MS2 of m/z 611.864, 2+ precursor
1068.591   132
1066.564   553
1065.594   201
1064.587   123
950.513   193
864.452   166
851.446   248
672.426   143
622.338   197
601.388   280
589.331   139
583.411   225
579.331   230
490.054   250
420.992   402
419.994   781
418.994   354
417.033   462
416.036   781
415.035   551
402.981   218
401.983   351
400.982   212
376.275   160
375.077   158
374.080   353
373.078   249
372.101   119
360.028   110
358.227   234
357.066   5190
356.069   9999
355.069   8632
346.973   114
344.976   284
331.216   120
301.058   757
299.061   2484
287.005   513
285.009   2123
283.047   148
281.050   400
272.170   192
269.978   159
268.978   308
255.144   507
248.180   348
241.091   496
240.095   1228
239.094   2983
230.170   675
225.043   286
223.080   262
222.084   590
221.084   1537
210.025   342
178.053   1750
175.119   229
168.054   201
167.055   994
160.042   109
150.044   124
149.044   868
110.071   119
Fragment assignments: 230.170 [cleaved tag]; 601.388 [y3]; 622.338 [b4]; 376.275 [y1]; 672.426 [y4]; 331.216 [b1]
First choice: [+229.1629]-TGYAPQK[+229.1629] (90%)
Modified residues: a TMT 6/10/11-plex tag on the N-terminus and a TMT 6/10/11-plex tag on K7
Matched intensity: 3%
Cleavages seen: 4 of 6
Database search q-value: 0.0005
From protein: Universal stress protein (DQK91_03700, A0A6P1ZKZ7)
Location: 91-97
Species: Oceanidesulfovibrio marinus
Precursor neutral mass: 1221.713 Da
Order not shown by the fragments: G2-Y3, P5-Q6

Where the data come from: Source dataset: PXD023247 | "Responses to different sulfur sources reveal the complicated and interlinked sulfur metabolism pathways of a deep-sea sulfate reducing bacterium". Material from Oceanidesulfovibrio marinus was analysed. Sample details: run type: fraction series; strain: CS1; material: cells. Digestion was done with trypsin. How were the spectra acquired? On Q Exactive Plus, using HCD.